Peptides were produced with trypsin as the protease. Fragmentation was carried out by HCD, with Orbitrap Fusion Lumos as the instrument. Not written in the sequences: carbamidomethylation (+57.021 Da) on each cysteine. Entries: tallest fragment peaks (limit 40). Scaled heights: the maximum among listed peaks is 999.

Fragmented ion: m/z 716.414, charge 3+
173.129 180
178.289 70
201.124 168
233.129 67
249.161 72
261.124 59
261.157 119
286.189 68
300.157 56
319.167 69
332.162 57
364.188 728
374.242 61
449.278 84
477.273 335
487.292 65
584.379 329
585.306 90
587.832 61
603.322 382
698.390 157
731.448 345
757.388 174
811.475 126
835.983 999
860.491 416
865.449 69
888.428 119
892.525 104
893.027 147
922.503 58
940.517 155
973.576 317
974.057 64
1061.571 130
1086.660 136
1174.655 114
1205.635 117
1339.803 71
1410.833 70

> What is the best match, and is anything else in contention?
SLYIPYAGPVLLEFPLLNK - 99%

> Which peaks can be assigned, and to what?
173.13 a2 | 201.12 b2 | 233.13 PY-CO internal | 261.12 PY internal | 261.16 y2 | 332.16 PYA internal | 364.19 b3 | 374.24 y3 | 449.28 a4 | 477.27 b4 | 487.29 y8²⁺ | 584.38 y5 | 585.31 PYAGPV internal | 731.45 y6 | 835.98 y15²⁺ | 860.49 y7 | 865.45 b8 | 892.53 y16²⁺ | 893.03 y16²⁺+i | 973.58 y8 | 974.06 y17²⁺ | 1061.57 b10 | 1086.66 y9 | 1174.66 b11 | 1339.80 y12 | 1410.83 y13

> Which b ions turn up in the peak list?
b2, b3, b4, b8, b10 and b11.